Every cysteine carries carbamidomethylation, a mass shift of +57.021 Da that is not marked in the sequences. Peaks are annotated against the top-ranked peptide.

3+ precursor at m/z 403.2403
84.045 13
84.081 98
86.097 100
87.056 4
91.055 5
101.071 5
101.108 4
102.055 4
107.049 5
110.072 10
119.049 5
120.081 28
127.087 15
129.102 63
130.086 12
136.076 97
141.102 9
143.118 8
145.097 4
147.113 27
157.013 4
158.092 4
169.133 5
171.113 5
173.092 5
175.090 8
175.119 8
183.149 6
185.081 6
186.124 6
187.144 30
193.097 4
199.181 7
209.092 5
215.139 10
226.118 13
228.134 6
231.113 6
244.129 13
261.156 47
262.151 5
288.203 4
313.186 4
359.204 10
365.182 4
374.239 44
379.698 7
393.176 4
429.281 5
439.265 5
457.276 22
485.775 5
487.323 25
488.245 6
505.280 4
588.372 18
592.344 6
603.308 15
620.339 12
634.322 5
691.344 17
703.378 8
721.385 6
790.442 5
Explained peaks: 147.11 is y1, 261.16 is y2, 374.24 is y3, 487.32 is y4, 588.37 is y5, 457.28 is b5, 620.34 is b6, 721.39 is b7, 129.10 is y1-H2O, 130.09 is y1-NH3, 244.13 is y2-NH3, 790.44 is y7-H2O, 141.10 is b3-H2O^2, 439.27 is b5-H2O, 603.31 is b6-NH3, 703.38 is b7-H2O, 101.11 is a1, 429.28 is a5, 592.34 is a6, 143.12 is internal-VA-CO, 145.10 is internal-AT-CO, 171.11 is internal-VA, 173.09 is internal-AT, 187.14 is internal-TI-CO, 215.14 is internal-TI, 228.13 is internal-IN, 393.18 is internal-ATGY, 84.08 is imm. K-NH3, 86.10 is imm. L/I, 87.06 is imm. N, 136.08 is imm. Y
Proposed peptide: KVATGYTIINK (prob. 99%)
Elemental formula: C55H94N14O16
Calculated mass: 1206.6972 Da
Error: +1.5 ppm
Species: Dicentrarchus labrax
Precursor neutral mass: 1206.699 Da
Residues whose order the peaks leave open: K1-G5

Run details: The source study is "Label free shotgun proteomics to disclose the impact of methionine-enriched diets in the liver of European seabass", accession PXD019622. The sample analysed here came from Dicentrarchus labrax. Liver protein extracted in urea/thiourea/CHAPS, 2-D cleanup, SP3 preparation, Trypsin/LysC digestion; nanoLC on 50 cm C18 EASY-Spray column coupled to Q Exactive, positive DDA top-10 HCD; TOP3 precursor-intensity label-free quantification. Recorded for this sample: material: liver; time: 85 days of feeding. Enzyme used for proteolysis: trypsin. Acquisition instrument: Q Exactive.